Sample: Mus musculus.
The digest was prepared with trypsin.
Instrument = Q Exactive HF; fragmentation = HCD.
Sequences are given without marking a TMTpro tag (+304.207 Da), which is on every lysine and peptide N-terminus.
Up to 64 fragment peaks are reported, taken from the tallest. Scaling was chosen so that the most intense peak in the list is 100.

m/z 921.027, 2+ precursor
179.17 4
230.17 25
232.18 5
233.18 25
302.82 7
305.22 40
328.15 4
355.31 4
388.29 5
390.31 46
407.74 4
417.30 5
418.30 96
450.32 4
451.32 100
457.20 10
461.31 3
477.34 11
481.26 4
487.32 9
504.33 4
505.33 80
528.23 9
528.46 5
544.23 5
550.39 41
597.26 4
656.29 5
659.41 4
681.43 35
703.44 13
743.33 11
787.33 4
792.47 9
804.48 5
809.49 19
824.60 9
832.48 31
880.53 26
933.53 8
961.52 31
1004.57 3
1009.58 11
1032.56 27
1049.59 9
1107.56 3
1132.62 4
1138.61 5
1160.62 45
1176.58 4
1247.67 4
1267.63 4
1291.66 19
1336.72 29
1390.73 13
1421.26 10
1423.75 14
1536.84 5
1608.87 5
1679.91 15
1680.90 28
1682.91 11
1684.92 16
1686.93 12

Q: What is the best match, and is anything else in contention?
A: LSPTEEAQMVK (99%)

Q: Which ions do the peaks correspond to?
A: cleaved tag 305.22, PTE internal 328.15, a1 390.31, b1 418.30, y1 451.32, PTEE internal 457.20, a2 477.34, b2-H2O 487.32, b2 505.33, PTEEA internal 528.23, y2 550.39, PTEEAQ internal 656.29, y3 681.43, b4 703.44, y4-NH3 792.47, a5 804.48, y4 809.49, b5 832.48, y5 880.53, a6 933.53, b6 961.52, a7 1004.57, y6 1009.58, b7 1032.56, a8 1132.62, y7 1138.61, b8 1160.62, b9 1291.66, y9 1336.72, b10 1390.73, y10 1423.75